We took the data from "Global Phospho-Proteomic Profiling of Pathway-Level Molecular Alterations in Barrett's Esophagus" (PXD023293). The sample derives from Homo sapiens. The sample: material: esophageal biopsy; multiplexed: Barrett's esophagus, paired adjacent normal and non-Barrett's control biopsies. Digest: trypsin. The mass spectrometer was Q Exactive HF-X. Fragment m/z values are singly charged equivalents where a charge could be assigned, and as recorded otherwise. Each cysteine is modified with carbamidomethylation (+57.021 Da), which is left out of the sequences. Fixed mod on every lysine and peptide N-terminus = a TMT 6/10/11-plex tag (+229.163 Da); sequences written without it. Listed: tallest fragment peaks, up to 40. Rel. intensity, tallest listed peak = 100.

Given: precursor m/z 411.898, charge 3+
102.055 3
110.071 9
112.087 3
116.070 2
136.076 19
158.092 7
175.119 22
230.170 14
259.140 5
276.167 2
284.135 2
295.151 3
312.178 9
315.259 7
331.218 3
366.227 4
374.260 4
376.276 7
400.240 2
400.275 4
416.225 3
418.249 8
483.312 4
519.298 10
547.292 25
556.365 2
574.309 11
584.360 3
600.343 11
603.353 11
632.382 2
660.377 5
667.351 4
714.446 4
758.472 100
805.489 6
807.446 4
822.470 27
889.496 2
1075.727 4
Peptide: TSEIYVHR, probability 99%
PTMs: only the fixed ones
Calculated monoisotopic mass: 1232.6716 Da
Share of listed intensity explained: 41%
Bonds covered: 6 of 7
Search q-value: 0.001
Protein match: ATP-dependent RNA helicase DDX24 (DDX24, Q9GZR7)
Protein's organism: Homo sapiens
Residues whose order the peaks leave open: Y5-V6
Identified fragments:
102.06	E immonium
110.07	H immonium
112.09	R-NH3 immonium
136.08	Y immonium
158.09	y1-NH3
175.12	y1
230.17	whole tag
295.15	y2-NH3
312.18	y2
331.22	b1
400.24	b2-H2O
418.25	b2
519.30	a3
547.29	b3
574.31	y4
632.38	a4
660.38	b4